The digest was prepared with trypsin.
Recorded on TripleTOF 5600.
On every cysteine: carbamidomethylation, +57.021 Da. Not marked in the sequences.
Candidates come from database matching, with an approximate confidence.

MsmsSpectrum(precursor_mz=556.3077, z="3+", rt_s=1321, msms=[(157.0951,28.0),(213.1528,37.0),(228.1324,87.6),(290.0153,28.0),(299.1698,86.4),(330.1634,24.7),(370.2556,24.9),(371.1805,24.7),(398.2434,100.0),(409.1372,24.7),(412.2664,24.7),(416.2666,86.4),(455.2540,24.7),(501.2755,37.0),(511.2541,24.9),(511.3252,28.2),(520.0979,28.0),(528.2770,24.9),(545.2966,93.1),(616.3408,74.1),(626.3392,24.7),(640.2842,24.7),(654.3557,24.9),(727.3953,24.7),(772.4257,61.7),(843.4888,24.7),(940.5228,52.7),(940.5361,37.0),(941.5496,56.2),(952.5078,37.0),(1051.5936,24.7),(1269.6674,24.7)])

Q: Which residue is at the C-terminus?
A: Arginine (R).

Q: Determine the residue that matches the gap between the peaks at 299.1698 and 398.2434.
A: The distance between the peaks is 99.0736, which fits the residue mass of valine (V), 99.0684.

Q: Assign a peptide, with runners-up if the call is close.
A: {"GAVAVLTDPAGVAEIAGR": "confident, 99%"}

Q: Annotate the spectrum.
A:
157.0951: int GV
228.1324: b3
299.1698: b4
330.1634: int LTD
398.2434: b5
416.2666: y4
511.3252: b6
528.2770: y11(2+)
545.2966: y5
616.3408: y6
626.3392: y13-H2O(2+)
727.3953: b8
772.4257: y8
940.5228: y10
952.5078: b11
1051.5936: b12
1269.6674: y13